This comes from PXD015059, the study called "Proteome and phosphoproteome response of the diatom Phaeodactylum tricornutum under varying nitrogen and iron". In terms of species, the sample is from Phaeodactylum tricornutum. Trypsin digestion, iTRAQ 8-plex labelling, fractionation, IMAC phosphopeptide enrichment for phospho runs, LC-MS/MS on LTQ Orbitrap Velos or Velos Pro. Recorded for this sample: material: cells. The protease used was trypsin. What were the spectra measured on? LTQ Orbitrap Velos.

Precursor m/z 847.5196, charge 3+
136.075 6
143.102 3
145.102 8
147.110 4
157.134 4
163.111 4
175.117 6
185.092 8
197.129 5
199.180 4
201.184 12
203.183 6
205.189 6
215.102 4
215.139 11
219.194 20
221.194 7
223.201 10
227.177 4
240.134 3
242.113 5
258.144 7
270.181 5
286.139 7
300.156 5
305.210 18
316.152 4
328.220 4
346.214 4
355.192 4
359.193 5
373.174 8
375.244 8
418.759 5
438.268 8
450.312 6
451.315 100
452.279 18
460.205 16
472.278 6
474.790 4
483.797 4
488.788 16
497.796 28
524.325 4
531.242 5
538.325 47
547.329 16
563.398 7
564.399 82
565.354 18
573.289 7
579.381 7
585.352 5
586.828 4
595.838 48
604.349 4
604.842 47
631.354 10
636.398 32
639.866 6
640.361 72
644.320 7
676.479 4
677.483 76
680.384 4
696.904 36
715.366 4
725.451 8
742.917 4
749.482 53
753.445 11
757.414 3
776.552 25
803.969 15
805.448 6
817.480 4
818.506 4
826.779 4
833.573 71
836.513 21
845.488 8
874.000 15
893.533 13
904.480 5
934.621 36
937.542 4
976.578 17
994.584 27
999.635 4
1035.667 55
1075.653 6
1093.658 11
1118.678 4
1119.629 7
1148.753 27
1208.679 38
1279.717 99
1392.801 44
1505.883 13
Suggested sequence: [iTRAQ8plex]-FLALSGTVDAIITTGVLIK[iTRAQ8plex], secure
Modifications: an iTRAQ 8-plex tag on the N-terminus and an iTRAQ 8-plex tag on K19; Calculated mass: 2539.5450 Da; Error: -3.2 ppm; Share of listed intensity explained: 57%; Organism: Phaeodactylum tricornutum; Neutral mass: 2539.537 Da
Labelled peaks:
451.315: y1
564.399: y2
677.483: y3
776.552: y4
833.573: y5
934.621: y6
1035.667: y7
1148.753: y8
452.279: b1
636.398: b3
749.482: b4
836.513: b5
893.533: b6
994.584: b7
1093.658: b8
1208.679: b9
1279.717: b10
1392.801: b11
1505.883: b12
818.506: b5-H2O
976.578: b7-H2O
1075.653: b8-H2O
197.129: IT-H2O internal
215.102: VD internal
215.139: IT internal
240.134: LSG-H2O internal
258.144: LSG internal
270.181: GVL internal
286.139: VDA internal
300.156: DAI internal
328.220: IIT internal
359.193: LSGT internal
305.210: tag ion